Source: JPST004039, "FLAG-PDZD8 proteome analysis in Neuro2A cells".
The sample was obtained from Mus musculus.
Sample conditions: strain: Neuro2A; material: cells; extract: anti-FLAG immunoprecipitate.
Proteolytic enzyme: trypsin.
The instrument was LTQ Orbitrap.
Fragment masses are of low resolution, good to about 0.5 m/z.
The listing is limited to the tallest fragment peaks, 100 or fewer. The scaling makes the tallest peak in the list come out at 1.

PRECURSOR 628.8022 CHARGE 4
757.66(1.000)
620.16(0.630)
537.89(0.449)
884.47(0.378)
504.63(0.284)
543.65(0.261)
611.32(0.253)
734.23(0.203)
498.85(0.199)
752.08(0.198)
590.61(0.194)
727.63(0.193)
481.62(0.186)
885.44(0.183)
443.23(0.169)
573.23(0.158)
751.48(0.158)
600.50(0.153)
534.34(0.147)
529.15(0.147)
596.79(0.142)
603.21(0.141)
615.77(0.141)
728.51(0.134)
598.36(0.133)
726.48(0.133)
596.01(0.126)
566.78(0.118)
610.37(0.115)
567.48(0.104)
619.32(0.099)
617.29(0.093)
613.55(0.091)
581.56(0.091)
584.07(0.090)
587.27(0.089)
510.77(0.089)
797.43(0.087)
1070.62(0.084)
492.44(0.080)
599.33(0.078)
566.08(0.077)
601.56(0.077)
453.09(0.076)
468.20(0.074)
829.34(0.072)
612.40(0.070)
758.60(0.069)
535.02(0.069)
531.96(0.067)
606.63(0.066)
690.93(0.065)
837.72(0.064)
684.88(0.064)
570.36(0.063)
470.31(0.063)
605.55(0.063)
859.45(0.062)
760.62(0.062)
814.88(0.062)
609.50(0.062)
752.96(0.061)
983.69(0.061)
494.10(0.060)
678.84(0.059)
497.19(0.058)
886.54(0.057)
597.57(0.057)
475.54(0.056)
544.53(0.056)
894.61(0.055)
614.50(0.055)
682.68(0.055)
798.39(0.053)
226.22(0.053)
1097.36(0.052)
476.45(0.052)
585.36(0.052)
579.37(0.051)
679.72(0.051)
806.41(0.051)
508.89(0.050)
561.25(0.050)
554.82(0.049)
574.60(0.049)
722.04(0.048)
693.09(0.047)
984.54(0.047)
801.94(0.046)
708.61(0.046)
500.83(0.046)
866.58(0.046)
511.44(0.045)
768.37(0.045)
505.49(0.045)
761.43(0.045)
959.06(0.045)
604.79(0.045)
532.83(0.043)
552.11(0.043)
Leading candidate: NKAEGVKEHAGPHSSVSAEEFC[Propionamide]K 0.70 or something else 0.30
Peak assignments:
- b4, 443.23
- y3, 468.20
- b15+++, 510.77
- b16-H2O+++, 537.89
- y5, 726.48
- b7, 727.63
- y21+++, 757.66
- y6, 797.43
- y6 M+1, 798.39
- y7, 884.47
- y7 M+1, 885.44
- y9, 1070.62